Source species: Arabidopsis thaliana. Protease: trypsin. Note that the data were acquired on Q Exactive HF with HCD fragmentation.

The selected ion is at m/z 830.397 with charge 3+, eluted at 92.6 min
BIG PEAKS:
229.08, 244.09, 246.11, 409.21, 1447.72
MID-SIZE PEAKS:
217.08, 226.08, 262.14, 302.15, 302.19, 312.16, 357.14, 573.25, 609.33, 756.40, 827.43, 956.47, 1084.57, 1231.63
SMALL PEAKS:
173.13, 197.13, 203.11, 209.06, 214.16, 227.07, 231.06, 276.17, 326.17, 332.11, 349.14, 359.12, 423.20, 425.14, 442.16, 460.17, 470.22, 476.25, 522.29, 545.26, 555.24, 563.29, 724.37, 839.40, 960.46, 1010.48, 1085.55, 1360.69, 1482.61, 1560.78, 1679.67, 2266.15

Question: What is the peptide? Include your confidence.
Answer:
  (ac)-ADQLTDDQISEFKEAFSLFDK	0.99

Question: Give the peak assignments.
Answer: 262.14 [y2 +DK]; 409.21 [y3 +F]; 522.29 [y4 +L]; 609.33 [y5 +S]; 756.40 [y6 +F]; 827.43 [y7 +A]; 956.47 [y8 +E]; 1084.57 [y9 +K]; 1231.63 [y10 +F]; 1360.69 [y11 +E]; 1447.72 [y12 +S]; 724.37 [y12++]; 1560.78 [y13 +I]; 1010.48 [y17++]; 229.08 [b2 +(ac)-AD]; 357.14 [b3 +Q]; 470.22 [b4 +L]; 217.08 [TD internal]; 231.06 [DD internal]; 244.09 [DQ internal]; 276.17 [FK internal]; 332.11 [TDD internal]; 359.12 [DDQ internal]; 460.17 [TDDQ internal]; 476.25 [FKEA internal]

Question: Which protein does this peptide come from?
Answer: Calmodulin-2 (CAM2, P0DH97), residues 2 to 22 (other genes whose proteins hold it: 5).

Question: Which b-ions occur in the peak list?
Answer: b2, b3 and b4.